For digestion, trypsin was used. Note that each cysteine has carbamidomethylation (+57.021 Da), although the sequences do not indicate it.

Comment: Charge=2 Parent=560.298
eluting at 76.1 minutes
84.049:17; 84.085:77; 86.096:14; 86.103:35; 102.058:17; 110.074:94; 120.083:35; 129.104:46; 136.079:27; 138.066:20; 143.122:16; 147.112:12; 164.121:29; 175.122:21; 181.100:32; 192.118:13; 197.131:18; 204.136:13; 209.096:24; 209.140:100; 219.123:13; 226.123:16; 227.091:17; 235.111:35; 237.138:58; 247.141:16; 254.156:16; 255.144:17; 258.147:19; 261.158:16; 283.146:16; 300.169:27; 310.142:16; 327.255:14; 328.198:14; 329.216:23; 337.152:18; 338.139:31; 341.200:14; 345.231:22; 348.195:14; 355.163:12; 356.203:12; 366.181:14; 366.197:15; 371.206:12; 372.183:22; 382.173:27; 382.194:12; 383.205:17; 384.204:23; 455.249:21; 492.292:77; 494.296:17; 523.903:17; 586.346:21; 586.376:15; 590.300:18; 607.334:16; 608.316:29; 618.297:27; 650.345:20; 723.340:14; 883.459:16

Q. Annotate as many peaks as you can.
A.
imm(L/I): 86.10
imm(H): 110.07
imm(F): 120.08
imm(Y): 136.08
y1: 147.11
a2: 209.14
b2-H2O: 219.12
b2: 237.14
y2: 261.16
a3: 356.20
b6++: 366.20
y3-H2O: 371.21
y3-NH3: 372.18
int(FAY): 382.17
b3: 384.20
b4: 455.25
b5: 618.30
y7: 883.46

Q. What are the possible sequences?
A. {"HVFAYLQNK": "99%"}

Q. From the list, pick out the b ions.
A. b2, b3, b4, b5 and b6.